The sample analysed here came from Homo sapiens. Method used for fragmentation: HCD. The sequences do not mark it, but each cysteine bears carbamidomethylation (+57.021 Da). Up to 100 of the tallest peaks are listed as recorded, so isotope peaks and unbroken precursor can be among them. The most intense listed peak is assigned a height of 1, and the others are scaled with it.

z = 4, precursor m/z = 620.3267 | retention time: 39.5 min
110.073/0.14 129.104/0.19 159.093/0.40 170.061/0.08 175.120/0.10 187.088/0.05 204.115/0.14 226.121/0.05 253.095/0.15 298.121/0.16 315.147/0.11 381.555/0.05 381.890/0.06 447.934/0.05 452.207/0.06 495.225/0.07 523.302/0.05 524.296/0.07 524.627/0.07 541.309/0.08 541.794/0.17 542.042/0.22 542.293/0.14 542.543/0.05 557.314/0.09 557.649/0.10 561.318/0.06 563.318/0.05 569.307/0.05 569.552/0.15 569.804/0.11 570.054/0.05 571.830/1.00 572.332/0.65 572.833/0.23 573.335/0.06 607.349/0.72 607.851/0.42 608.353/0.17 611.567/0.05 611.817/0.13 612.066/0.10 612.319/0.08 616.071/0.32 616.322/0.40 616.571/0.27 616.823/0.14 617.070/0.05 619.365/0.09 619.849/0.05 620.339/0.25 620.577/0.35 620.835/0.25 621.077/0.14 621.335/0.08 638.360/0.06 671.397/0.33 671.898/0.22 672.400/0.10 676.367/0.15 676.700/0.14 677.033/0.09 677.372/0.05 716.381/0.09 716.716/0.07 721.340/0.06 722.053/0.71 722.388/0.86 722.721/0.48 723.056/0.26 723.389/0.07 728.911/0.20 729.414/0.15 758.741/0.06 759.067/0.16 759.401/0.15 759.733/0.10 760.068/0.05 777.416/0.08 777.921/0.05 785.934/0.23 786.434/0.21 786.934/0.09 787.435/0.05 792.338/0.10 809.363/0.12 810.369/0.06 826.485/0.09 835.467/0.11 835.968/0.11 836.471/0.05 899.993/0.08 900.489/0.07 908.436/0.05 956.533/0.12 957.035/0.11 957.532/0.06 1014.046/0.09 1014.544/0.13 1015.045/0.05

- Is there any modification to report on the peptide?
  No, none to report.

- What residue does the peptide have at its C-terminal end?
  Residue: arginine (R).

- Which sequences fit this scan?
  WQHDLEVNDKAPAQARPTVFR 0.99

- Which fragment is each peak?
  175.12 is y1 | 523.30 is y9²⁺ | 571.83 is y10²⁺ | 381.56 is y10³⁺ | 607.35 is y11²⁺ | 671.40 is y12²⁺ | 447.93 is y12³⁺ | 728.91 is y13²⁺ | 785.93 is y14²⁺ | 524.30 is y14³⁺ | 835.47 is y15²⁺ | 557.31 is y15³⁺ | 899.99 is y16²⁺ | 956.53 is y17²⁺ | 1014.05 is y18²⁺ | 676.37 is y18³⁺ | 722.05 is y19³⁺ | 541.79 is y19⁴⁺ | 315.15 is b2 | 452.21 is b3 | 809.36 is b6 | 908.44 is b7 | 563.32 is y10-NH3²⁺ | 777.42 is y14-NH3²⁺ | 298.12 is b2-NH3 | 792.34 is b6-NH3 | 616.07 is precursor-NH3⁴⁺ | 253.10 is int HD | 495.23 is int HDLE | 110.07 is immonium H | 159.09 is immonium W | 381.89 is y10³⁺ M+1 | 524.63 is y14³⁺ M+1 | 542.04 is y19⁴⁺ M+1 | 542.29 is y19⁴⁺ M+2 | 542.54 is y19⁴⁺ M+3 | 557.65 is y15³⁺ M+1 | 572.33 is y10²⁺ M+1 | 572.83 is y10²⁺ M+2 | 573.34 is y10²⁺ M+3 | 607.85 is y11²⁺ M+1 | 608.35 is y11²⁺ M+2 | 616.32 is precursor-NH3⁴⁺ M+1 | 616.57 is precursor-NH3⁴⁺ M+2 | 616.82 is precursor-NH3⁴⁺ M+3 | 671.90 is y12²⁺ M+1 | 672.40 is y12²⁺ M+2 | 676.70 is y18³⁺ M+1 | 677.03 is y18³⁺ M+2 | 677.37 is y18³⁺ M+3 | 722.39 is y19³⁺ M+1 | 722.72 is y19³⁺ M+2 | 723.06 is y19³⁺ M+3 | 729.41 is y13²⁺ M+1 | 777.92 is y14-NH3²⁺ M+1 | 786.43 is y14²⁺ M+1 | 786.93 is y14²⁺ M+2 | 787.44 is y14²⁺ M+3 | 810.37 is b6 M+1 | 835.97 is y15²⁺ M+1 | 836.47 is y15²⁺ M+2 | 900.49 is y16²⁺ M+1 | 957.04 is y17²⁺ M+1 | 957.53 is y17²⁺ M+2 | 1014.54 is y18²⁺ M+1 | 1015.05 is y18²⁺ M+2